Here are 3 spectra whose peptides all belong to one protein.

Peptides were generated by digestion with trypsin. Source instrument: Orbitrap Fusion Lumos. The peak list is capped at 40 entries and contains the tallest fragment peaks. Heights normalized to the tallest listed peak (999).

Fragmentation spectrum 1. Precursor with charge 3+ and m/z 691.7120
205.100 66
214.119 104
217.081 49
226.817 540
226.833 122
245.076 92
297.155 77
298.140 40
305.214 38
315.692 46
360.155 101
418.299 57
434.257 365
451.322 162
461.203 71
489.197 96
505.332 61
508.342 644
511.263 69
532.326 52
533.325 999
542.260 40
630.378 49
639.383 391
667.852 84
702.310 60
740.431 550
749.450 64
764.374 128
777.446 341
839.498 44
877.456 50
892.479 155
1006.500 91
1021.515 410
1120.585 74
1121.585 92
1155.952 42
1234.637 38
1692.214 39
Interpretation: (tmtpro)-EVPFN(deam)EVNVTMGK(tmtpro)
How sure: confident, 99%
Peak annotations: [(214.119, "VN internal"), (217.081, "N(deam)E-CO internal"), (245.076, "N(deam)E internal"), (305.214, "whole tag"), (360.155, "PFN(deam) internal"), (434.257, "b1"), (451.322, "y1"), (489.197, "PFN(deam)E internal"), (505.332, "a2"), (508.342, "y2"), (533.325, "b2"), (630.378, "b3"), (639.383, "y3"), (702.310, "PFN(deam)EVN internal"), (740.431, "y4"), (749.450, "a4"), (777.446, "b4"), (839.498, "y5"), (892.479, "b5"), (1021.515, "b6"), (1120.585, "b7"), (1121.585, "b7 13C"), (1234.637, "b8")]

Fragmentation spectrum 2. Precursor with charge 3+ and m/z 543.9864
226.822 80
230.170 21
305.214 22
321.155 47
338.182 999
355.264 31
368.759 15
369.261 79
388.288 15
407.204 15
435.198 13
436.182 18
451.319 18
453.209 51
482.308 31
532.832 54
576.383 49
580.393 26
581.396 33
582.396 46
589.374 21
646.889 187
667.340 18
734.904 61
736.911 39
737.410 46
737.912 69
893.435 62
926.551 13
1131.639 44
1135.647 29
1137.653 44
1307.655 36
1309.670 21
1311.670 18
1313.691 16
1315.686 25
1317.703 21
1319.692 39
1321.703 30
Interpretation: (tmtpro)-K(tmtpro)PETIN(deam)YR
How sure: confident, 99%
Peak annotations: [(305.214, "whole tag"), (321.155, "y2-NH3"), (338.182, "y2"), (369.261, "b1^2"), (435.198, "y3-H2O"), (436.182, "y3-NH3"), (453.209, "y3"), (482.308, "b3^2"), (532.832, "b4^2"), (589.374, "b5^2"), (646.889, "b6^2"), (667.340, "y5"), (893.435, "y7")]

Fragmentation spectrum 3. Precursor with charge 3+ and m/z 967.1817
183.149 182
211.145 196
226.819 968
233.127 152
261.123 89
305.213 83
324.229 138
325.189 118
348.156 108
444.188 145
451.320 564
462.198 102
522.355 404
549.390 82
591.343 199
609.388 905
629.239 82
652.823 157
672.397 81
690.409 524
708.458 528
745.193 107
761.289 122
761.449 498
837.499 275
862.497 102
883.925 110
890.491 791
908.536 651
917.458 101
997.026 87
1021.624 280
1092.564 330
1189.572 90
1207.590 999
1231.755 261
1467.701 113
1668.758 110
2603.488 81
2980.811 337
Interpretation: (tmtpro)-GQTVAEW(ox)DPYSNPIIAEVSAK(tmtpro)
How sure: probable, 90%
Peak annotations: [(183.149, "PI-CO internal"), (211.145, "PI internal"), (233.127, "PY-CO internal"), (261.123, "PY internal"), (305.213, "whole tag"), (324.229, "PII internal"), (325.189, "NPI internal"), (348.156, "PYS internal"), (451.320, "y1"), (462.198, "PYSN internal"), (522.355, "y2"), (591.343, "b3"), (609.388, "y3"), (672.397, "b4-H2O"), (690.409, "b4"), (708.458, "y4"), (761.449, "b5"), (837.499, "y5"), (862.497, "a6"), (890.491, "b6"), (908.536, "y6"), (1021.624, "y7"), (1092.564, "b7"), (1189.572, "b8-H2O"), (1207.590, "b8"), (1231.755, "y9"), (1467.701, "b10")]

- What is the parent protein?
  DNA-directed RNA polymerase subunit beta' (rpoC, Q6MJ10).

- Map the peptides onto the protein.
  KPETINYR (40-47), EVPFNEVNVTMGK (573-585), GQTVAEWDPYSNPIIAEVSAK (1000-1020).

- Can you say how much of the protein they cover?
  42 of 1375 residues (3%).